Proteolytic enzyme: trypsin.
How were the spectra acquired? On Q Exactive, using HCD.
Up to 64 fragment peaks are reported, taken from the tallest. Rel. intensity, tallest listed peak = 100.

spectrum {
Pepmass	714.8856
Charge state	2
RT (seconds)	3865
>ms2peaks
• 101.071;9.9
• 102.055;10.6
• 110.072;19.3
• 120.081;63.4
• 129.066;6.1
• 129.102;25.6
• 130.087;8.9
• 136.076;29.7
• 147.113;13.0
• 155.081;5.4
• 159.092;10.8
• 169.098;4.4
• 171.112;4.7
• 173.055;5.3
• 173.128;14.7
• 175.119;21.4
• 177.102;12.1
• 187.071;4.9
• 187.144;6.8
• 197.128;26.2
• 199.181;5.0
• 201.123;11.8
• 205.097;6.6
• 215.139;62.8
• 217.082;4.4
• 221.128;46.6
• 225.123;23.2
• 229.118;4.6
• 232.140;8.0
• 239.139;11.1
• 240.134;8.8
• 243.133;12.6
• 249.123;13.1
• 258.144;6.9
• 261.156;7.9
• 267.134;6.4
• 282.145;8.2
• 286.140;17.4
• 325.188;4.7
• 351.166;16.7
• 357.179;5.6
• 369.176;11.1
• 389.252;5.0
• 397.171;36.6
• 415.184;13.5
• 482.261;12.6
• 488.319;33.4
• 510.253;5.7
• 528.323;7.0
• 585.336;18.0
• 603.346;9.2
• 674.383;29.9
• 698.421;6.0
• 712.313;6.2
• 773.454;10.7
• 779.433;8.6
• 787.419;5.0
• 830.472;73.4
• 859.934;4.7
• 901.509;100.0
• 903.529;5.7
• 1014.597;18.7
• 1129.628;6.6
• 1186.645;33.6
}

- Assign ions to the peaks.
  175.119 is y1 +R, 389.252 is y3 +TI, 488.319 is y4 +V, 603.346 is y5 +D, 674.383 is y6 +A, 773.454 is y7 +V, 830.472 is y8 +G, 901.509 is y9 +A, 1014.597 is y10 +I, 1129.628 is y11 +D, 1186.645 is y12 +G, 243.133 is b2 +EI, 415.184 is b4 +GD, 585.336 is y5-H2O, 225.123 is b2-H2O, 282.145 is b3-H2O, 397.171 is b4-H2O, 510.253 is b5-H2O, 102.055 is a1, 215.139 is a2, 101.071 is AG-CO internal, 129.066 is AG internal, 171.112 is IG internal, 173.055 is GD internal, 173.128 is VT-CO internal, 187.071 is AD internal, 201.123 is VT internal, 229.118 is DI internal, 286.140 is IGD internal, 357.179 is GDIA internal

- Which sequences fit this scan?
  EIGDIAGVADVTIR
Reliability: 99%

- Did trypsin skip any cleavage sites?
  None were missed.

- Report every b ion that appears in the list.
  b2 and b4.

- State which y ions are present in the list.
  y1, y3, y4, y5, y6, y7, y8, y9, y10, y11 and y12.